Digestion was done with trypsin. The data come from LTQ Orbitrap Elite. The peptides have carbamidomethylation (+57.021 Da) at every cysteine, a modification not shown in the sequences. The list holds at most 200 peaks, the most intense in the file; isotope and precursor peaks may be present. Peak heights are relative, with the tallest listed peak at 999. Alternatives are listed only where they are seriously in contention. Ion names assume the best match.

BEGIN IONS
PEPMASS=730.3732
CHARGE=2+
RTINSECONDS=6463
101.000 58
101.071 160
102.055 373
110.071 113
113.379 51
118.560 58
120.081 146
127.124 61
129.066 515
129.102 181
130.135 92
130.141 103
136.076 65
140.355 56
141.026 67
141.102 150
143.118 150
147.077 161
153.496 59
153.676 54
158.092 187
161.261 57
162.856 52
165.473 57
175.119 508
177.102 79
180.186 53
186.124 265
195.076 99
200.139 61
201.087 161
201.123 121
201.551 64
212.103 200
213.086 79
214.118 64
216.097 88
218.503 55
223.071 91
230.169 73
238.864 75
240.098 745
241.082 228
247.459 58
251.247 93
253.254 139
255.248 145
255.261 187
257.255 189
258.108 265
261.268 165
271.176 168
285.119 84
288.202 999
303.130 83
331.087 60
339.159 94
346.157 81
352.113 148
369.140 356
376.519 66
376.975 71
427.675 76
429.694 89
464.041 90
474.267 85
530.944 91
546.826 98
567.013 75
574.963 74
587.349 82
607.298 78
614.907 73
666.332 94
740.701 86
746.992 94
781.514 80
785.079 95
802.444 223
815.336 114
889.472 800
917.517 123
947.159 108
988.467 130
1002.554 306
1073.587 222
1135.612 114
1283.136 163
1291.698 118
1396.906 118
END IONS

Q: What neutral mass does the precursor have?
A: In daltons, 1458.732, from (m/z − 1.00728) × 2.

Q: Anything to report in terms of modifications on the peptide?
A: No reportable modification.

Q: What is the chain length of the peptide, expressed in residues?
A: Peptide length = 13 residues.

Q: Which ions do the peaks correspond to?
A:
175.119 → y1
288.202 → y2
474.267 → y4
587.349 → y5
802.444 → y7
889.472 → y8
1002.554 → y9
1073.587 → y10
258.108 → b2
158.092 → y1-NH3
271.176 → y2-NH3
240.098 → b2-H2O
241.082 → b2-NH3
369.140 → b3-H2O
102.055 → a1
201.087 → EA internal
201.123 → LS internal
216.097 → SQ internal
285.119 → SSQ-H2O internal
303.130 → SSQ internal
101.071 → Imm-Q

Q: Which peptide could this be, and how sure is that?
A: EQEALSSQLADLR (0.99)

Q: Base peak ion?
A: That's y2 at m/z 288.202, in other words the last 2 residues (LR), charge 1+.

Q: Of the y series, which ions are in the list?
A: y1, y2, y4, y5, y7, y8, y9 and y10.

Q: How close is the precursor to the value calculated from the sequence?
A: The error is +0.3 ppm relative to the theoretical m/z of 730.3730.